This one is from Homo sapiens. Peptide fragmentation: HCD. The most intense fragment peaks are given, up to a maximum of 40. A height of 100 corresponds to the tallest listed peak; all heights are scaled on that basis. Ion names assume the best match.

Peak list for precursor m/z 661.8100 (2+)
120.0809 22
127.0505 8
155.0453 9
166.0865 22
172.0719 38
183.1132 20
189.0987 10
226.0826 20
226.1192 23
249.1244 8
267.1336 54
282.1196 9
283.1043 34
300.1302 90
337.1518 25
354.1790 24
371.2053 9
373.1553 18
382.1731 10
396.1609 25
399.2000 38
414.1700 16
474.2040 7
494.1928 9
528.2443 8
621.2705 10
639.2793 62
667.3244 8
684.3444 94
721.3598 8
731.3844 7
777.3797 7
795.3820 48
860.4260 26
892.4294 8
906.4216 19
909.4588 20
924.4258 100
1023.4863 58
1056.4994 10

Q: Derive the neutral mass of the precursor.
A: Take the m/z, subtract 1.00728, multiply what remains by 2, and you get 1321.605 Da.

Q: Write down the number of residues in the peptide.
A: Peptide length = 11 residues.

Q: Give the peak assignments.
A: {"166.09": "y1", "267.13": "y2", "414.17": "y3", "639.28": "y5", "795.38": "y6", "924.43": "y7", "1023.49": "y8", "172.07": "b2", "300.13": "b3", "399.20": "b4", "528.24": "b5", "684.34": "b6", "909.46": "b8", "1056.50": "b9", "249.12": "y2-H2O", "396.16": "y3-H2O", "621.27": "y5-H2O", "731.38": "y6-CH4SO", "777.38": "y6-H2O", "860.43": "y7-CH4SO", "906.42": "y7-H2O", "155.05": "b2-NH3", "282.12": "b3-H2O", "283.10": "b3-NH3", "382.17": "b4-NH3", "667.32": "b6-NH3", "892.43": "b8-NH3", "371.21": "a4", "226.12": "int PQ", "373.16": "int PQM[Oxidation]", "474.20": "int PQM[Oxidation]T", "120.08": "immonium F"}

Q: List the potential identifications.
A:
#1 GNQVERPQM[Oxidation]TF [0.99]

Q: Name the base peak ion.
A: m/z 924.4258 = y7; the last 7 residues (ERPQMTF), charge 1+.

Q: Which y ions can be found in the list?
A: y1, y2, y3, y5, y6, y7 and y8.

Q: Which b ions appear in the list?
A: b2, b3, b4, b5, b6, b8 and b9.

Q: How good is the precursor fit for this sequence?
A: Taking 661.8115 as the calculated m/z, the error equals -2.3 ppm.